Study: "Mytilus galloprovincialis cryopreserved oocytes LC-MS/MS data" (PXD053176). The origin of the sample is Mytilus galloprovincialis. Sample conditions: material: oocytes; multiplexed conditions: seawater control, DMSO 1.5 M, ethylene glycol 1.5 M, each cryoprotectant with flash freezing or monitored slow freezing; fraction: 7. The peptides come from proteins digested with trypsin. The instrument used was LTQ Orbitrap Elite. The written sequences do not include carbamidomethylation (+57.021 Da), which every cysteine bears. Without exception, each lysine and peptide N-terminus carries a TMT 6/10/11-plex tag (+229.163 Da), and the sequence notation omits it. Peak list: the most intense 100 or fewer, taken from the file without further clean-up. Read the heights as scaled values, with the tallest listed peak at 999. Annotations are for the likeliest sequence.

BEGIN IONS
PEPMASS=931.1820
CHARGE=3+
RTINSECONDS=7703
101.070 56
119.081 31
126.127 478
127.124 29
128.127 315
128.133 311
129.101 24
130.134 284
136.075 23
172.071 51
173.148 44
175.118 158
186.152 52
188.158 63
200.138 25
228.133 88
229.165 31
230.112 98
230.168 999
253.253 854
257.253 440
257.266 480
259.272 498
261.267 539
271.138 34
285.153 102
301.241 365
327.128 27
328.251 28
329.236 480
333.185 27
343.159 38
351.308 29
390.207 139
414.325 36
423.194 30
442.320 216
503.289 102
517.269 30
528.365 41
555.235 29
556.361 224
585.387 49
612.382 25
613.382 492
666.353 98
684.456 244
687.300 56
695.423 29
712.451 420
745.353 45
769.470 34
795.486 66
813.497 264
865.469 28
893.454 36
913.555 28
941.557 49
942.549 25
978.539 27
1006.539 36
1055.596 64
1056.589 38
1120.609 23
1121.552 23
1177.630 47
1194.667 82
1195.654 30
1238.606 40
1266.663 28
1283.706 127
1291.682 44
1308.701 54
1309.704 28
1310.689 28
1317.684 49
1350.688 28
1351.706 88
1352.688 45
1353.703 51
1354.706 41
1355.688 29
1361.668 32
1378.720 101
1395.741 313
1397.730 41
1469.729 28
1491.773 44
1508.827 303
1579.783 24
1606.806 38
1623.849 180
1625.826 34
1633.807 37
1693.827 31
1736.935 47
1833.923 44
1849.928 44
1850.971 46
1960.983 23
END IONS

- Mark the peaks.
  imm(Q)	101.07
reporter ion	126.13
reporter ion	127.12
reporter ion	128.13
reporter ion	128.13
reporter ion	130.13
imm(Y)	136.08
int(NG)	172.07
y1+	175.12
int(LN-CO)	200.14
int(LN)	228.13
int(TQ)	230.11
whole tag	230.17
int(NGV)	271.14
int(LNG)	285.15
a1+	301.24
b1+	329.24
y3+	333.19
int(NLD)	343.16
y4+	390.21
a2+	414.33
b2+	442.32
y5+	503.29
a3+	528.37
b3+	556.36
a4+	585.39
b4+	613.38
y6+	666.35
a5+	684.46
b5-NH3+	695.42
b5+	712.45
b6-H2O+	795.49
b6+	813.50
a7+	913.56
b7+	941.56
b8+	1055.60
y9+	1194.67
b10+	1283.71
y10-NH3+	1291.68
y10+	1308.70
y10+ iso1	1309.70
y11-NH3+	1378.72
y11+	1395.74
y12+	1508.83
y13+	1623.85
y14+	1736.94
y15+	1850.97

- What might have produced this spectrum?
  VLNGVTQNLDISNGNKYIGGTR
Confidence: very strong, 99%
Other possibilities: none

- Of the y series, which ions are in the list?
  y1, y3, y4, y5, y6, y9, y10, y11, y12, y13, y14 and y15.

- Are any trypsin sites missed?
  Count: 1. Location: after K16.

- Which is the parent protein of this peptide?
  Hemicentin (MGAL_10B047027, A0A8B6FU41), residues 1279 to 1300.